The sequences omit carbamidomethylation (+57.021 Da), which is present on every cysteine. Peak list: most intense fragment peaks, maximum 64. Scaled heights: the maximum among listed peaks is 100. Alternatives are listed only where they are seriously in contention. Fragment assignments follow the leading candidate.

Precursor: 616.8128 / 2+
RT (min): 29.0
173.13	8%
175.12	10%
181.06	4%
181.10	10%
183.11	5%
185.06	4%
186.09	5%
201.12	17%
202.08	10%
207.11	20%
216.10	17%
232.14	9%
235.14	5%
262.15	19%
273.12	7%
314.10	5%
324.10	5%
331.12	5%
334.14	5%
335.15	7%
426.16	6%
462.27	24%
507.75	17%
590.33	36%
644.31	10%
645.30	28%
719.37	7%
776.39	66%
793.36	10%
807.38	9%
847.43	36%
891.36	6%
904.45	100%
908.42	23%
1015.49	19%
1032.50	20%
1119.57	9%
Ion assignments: a2 (173.13) | y1 (175.12) | b2-H2O (183.11) | int. QG (186.09) | b2 (201.12) | int. SQ (216.10) | y2 (262.15) | int. SQG (273.12) | y4 (462.27) | y10-H2O^2 (507.75) | y5 (590.33) | y6 (719.37) | y7 (776.39) | y8 (847.43) | y9 (904.45) | y10-NH3 (1015.49) | y10 (1032.50)
Proposed peptide: LSQGAGEQSLSR
Certainty: 99%
Theoretical neutral mass: 1231.6157 Da
Precursor mass error: -3.8 ppm
Matched intensity: 69%
Bond coverage: 9 of 11
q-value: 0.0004
Observed mass: 1231.611 Da

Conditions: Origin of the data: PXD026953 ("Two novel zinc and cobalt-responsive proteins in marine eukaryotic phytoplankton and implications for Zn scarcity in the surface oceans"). The proteins were cleaved with trypsin. The peptides were measured on Q Exactive.